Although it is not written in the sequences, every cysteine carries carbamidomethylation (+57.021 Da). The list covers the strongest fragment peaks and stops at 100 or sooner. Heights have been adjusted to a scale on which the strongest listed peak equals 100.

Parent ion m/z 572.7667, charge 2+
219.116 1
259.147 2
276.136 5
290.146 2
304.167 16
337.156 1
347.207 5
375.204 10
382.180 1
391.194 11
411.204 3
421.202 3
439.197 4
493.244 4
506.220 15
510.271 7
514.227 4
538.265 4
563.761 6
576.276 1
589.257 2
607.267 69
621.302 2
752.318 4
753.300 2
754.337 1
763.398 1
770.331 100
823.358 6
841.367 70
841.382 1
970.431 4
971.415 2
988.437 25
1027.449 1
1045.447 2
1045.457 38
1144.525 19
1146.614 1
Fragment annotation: 290.146 y_2, 391.194 y_3, 506.220 y_4, 607.267 y_5, 770.331 y_6, 841.367 y_7, 988.437 y_8, 1045.457 y_9, 304.167 b_3, 375.204 b_4, 538.265 b_5, 754.337 b_7, 589.257 y_5-H2O, 752.318 y_6-H2O, 753.300 y_6-NH3, 823.358 y_7-H2O, 971.415 y_8-NH3, 1027.449 y_9-H2O, 514.227 y_9-H2O 2+, 621.302 b_6-H2O, 347.207 a_4, 510.271 a_5, 563.761 p-H2O 2+, 1144.525 p, 276.136 internal GFA, 439.197 internal GFAY
Likeliest peptide: VGFAYTDTDR
Probability: 99%
Alternative assignments: none found
Mods: none; Elemental formula: C50H73N13O18; Backbone bonds with an ion: 8 of 9; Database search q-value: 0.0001; Species: Caulobacter vibrioides; Precursor neutral mass: 1143.519 Da; Order not shown by the fragments: D9-R10

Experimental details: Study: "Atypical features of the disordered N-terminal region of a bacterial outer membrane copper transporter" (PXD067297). The sample analysed here came from Caulobacter vibrioides NA1000. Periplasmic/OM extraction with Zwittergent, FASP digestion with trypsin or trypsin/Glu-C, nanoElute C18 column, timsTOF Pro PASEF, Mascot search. Sample conditions: strain: NA1000; medium: PYE. Enzyme: trypsin. Instrument: timsTOF Pro.